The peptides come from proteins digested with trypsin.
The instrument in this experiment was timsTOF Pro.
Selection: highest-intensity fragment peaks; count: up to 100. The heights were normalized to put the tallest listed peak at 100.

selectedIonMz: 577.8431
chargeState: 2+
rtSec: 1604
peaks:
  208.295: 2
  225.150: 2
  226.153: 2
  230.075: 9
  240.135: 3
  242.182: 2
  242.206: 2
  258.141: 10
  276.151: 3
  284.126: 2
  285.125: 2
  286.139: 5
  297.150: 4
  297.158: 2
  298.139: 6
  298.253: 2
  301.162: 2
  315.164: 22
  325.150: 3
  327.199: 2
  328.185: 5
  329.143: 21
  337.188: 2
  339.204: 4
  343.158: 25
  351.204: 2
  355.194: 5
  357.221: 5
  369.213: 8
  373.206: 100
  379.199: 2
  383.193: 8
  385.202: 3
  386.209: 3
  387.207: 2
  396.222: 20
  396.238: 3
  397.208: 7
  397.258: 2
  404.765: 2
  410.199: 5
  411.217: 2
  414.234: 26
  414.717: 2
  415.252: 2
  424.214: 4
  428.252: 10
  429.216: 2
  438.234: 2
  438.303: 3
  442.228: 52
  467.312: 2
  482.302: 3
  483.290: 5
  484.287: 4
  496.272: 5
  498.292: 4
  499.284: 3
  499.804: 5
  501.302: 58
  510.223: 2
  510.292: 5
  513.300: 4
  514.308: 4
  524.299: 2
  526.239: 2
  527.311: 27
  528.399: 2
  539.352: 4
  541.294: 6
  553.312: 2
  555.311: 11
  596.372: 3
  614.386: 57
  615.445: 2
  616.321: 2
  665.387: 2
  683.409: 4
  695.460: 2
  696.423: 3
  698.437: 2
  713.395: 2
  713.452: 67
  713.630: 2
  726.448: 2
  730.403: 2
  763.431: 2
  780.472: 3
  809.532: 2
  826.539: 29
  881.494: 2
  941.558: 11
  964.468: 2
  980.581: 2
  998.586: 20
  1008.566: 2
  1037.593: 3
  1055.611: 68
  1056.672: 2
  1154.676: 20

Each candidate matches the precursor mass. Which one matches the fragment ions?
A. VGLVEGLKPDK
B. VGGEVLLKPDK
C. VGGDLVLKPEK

It's C: VGGDLVLKPEK. Compare the matched b and y ions: 6 for A, 9 for B and 13 for C.

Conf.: near certain, 99%
Matched peaks: 276.15 [y2], 373.21 [y3], 501.30 [y4], 614.39 [y5], 713.45 [y6], 826.54 [y7], 941.56 [y8], 998.59 [y9], 1055.61 [y10], 329.14 [b4], 442.23 [b5], 541.29 [b6], 1008.57 [b10], 258.14 [y2-H2O], 355.19 [y3-H2O], 483.29 [y4-H2O], 596.37 [y5-H2O], 696.42 [y6-NH3], 404.77 [y7-H2O^2], 980.58 [y9-H2O], 1037.59 [y10-H2O], 424.21 [b5-H2O], 496.27 [b10-NH3^2], 414.23 [a5], 513.30 [a6], 1154.68 [p], 226.15 [internal KP], 230.08 [internal GGD], 286.14 [internal GDL], 328.19 [internal DLV], 343.16 [internal GGDL], 438.30 [internal VLKP]